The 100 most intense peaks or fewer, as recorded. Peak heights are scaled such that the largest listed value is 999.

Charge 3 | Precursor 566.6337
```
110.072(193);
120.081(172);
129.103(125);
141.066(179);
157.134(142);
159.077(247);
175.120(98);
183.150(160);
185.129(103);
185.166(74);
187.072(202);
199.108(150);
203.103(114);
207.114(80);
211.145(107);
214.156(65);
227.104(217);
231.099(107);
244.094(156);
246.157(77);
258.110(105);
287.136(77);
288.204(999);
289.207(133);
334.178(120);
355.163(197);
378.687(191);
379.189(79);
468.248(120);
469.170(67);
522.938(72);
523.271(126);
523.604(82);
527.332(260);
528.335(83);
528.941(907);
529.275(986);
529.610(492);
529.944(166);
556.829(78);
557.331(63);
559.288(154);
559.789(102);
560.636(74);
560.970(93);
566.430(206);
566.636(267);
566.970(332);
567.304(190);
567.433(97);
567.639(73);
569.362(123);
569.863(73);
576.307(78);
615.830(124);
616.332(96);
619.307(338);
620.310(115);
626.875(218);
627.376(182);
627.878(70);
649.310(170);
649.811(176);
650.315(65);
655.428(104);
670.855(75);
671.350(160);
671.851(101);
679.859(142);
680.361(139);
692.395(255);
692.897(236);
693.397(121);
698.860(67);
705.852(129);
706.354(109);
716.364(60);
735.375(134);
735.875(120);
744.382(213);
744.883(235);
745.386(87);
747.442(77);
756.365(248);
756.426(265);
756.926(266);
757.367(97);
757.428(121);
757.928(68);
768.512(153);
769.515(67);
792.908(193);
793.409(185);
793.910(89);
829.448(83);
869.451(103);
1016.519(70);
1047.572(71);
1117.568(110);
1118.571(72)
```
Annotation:
y_1 +R 175.120
y_2 +L 288.204
y_5 +SED 619.307
y_6 +H 756.365
y_6(2+) 378.687
y_7 +I 869.451
y_8 +F 1016.519
y_9 +T 1117.568
y_9(2+) 559.288
y_10(2+) +I 615.830
y_11(2+) +Q 679.859
y_12(2+) +E 744.382
y_13(2+) +P 792.908
y_13(3+) 528.941
b_2 +LP 211.145
b_4 +EQ 468.248
b_7 +ITF 829.448
b_12(2+) 705.852
y_11-H2O(2+) 670.855
y_11-NH3(2+) 671.350
y_12-H2O(2+) 735.375
a_2 183.150
parent-H2O(3+) 560.636
parent(3+) 566.636
internal PEQ 355.163
internal HSED 469.170
internal PEQITF 716.364
immonium H 110.072
immonium F 120.081
y_2 13C 289.207
y_6(2+) 13C 379.189
y_13(3+) 13C 529.275
y_13(3+) 13C2 529.610
y_13(3+) 13C3 529.944
y_9(2+) 13C 559.789
parent-H2O(3+) 13C 560.970
parent(3+) 13C 566.970
parent(3+) 13C2 567.304
parent(3+) 13C3 567.639
y_10(2+) 13C 616.332
y_5 13C 620.310
y_11-NH3(2+) 13C 671.851
y_11(2+) 13C 680.361
b_12(2+) 13C 706.354
y_12-H2O(2+) 13C 735.875
y_12(2+) 13C 744.883
y_12(2+) 13C2 745.386
y_6 13C 757.367
y_13(2+) 13C 793.409
y_13(2+) 13C2 793.910
y_9 13C 1118.571
Best match: LPEQITFIHSEDLR
How sure: 99%
Other possibilities: nothing close
Modified residues: none
Molecular formula: C76H120N20O24
Error: +0.5 ppm
Explained intensity: 61%
Cleavages seen: 11 of 13
Precursor neutral mass: 1696.879 Da

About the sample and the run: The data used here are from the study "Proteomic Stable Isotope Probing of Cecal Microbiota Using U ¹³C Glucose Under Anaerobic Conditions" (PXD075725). Sample conditions: organism: mouse cecal microbiota; treatment: 100% U-13C glucose labelling; medium: deoxygenated M9 medium with 0.3 g/L sodium thioglycolate; setting: anaerobic incubation. Protease for the digest: trypsin. Mass spectrometer: Orbitrap Fusion Lumos. Fragmentation method: HCD.